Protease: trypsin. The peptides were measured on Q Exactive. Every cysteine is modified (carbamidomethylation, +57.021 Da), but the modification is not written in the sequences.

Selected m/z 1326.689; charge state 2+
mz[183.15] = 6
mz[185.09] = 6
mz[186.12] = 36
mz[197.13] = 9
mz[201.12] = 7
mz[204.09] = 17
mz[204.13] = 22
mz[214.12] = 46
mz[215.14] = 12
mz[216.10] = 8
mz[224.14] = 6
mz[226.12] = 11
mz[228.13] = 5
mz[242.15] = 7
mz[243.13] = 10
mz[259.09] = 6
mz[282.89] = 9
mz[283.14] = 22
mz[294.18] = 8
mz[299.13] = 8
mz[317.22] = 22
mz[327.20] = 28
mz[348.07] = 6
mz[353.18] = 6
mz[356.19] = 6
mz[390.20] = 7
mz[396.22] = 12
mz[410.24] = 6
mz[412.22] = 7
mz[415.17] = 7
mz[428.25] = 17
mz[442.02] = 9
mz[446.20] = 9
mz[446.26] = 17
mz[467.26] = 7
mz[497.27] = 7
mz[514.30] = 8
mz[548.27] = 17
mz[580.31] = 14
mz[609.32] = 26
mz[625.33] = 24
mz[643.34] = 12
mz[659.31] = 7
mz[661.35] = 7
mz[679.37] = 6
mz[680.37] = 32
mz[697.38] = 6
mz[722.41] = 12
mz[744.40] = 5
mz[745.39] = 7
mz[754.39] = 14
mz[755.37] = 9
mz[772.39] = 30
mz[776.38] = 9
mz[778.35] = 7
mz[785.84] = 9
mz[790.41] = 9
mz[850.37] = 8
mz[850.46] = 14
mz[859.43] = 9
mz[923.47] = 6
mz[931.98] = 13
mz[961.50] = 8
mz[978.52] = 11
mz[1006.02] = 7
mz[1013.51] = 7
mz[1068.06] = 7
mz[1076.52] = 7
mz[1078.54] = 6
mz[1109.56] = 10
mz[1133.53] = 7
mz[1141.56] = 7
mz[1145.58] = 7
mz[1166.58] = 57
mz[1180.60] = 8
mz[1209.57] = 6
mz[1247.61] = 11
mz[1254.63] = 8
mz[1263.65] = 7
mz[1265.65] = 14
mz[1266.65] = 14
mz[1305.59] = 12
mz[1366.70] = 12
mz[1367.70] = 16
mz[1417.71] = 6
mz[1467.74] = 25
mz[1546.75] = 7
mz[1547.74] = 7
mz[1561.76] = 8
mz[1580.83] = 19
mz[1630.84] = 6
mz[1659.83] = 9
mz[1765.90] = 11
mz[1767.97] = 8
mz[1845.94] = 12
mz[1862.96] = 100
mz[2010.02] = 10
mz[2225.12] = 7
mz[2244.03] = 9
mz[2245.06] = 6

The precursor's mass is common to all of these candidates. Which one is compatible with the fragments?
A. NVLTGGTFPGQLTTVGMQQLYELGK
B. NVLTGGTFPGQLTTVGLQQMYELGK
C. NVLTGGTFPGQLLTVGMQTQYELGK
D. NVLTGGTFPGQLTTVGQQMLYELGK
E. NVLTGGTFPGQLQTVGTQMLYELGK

The answer is A. Looking at matched b and y ions, we get 23 for A, 20 for B, 16 for C, 21 for D and 17 for E.

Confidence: 99%
Fragment assignments:
ion	m/z
y2 +GK	204.13
y3 +L	317.22
y4 +E	446.26
y5 +Y	609.32
y6 +L	722.41
y7 +Q	850.46
y8 +Q	978.52
y9 +M	1109.56
y10 +G	1166.58
y11 +V	1265.65
y12 +T	1366.70
y13 +T	1467.74
y14 +L	1580.83
y16 +GQ	1765.90
y17 +P	1862.96
y17^2+	931.98
y18 +F	2010.02
y21 +GGT	2225.12
b2 +NV	214.12
b3 +L	327.20
b4 +T	428.25
b7 +GGT	643.34
b8 +F	790.41
y8-NH3	961.50
y17-NH3	1845.94
y17-NH3^2+	923.47
b4-H2O	410.24
b5-H2O	467.26
b7-H2O	625.33
b8-H2O	772.39
a2	186.12
internal LT-H2O	197.13
internal TV	201.12
internal LT	215.14
internal TGG	216.10
internal QL	242.15
internal EL	243.13
internal PGQ	283.14
internal PGQL	396.22
internal PGQLT	497.27
y11 isotope	1266.65
y12 isotope	1367.70